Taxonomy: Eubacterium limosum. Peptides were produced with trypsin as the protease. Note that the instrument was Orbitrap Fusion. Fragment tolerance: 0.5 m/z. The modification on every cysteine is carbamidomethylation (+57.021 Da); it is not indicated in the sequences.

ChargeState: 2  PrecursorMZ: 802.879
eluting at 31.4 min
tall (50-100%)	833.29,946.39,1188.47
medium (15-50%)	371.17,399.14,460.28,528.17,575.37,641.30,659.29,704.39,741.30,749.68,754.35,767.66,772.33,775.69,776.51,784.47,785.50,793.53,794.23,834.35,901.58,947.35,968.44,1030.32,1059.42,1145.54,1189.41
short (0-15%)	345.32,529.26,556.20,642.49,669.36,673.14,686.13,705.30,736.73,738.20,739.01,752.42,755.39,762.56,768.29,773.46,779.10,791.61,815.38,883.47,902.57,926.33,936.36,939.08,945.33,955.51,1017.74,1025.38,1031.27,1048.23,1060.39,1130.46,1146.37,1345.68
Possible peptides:
- EMGVEIIEEDN[Deamidated]GIR [very high]
Formula: C66H109N17O27S
Intensity explained: 63%
Bond coverage: 9 of 13
Source protein: UDP-N-acetylglucosamine 1-carboxyvinyltransferase (murA, A0AAC9QS47)
Species: Eubacterium limosum
Observed mass: 1603.743 Da
Residues whose order the peaks leave open: M2-V4, G12-R14
Fragment ions: 345.32 -> y3, 399.14 -> b4-H2O, 460.28 -> y4, 528.17 -> b5-H2O, 529.26 -> b5-H2O iso1, 575.37 -> y5, 641.30 -> b6-H2O, 642.49 -> b6-H2O iso1, 659.29 -> b6, 686.13 -> y6-H2O, 704.39 -> y6, 705.30 -> y6 iso1, 738.20 -> y13++, 754.35 -> b7-H2O, 755.39 -> b7-H2O iso1, 772.33 -> b7, 773.46 -> b7 iso1, 793.53 -> precursor-H2O++, 833.29 -> y7, 834.35 -> y7 iso1, 946.39 -> y8, 947.35 -> y8 iso1, 1030.32 -> b9, 1031.27 -> b9 iso1, 1059.42 -> y9, 1060.39 -> y9 iso1, 1145.54 -> b10, 1146.37 -> b10 iso1, 1188.47 -> y10, 1189.41 -> y10 iso1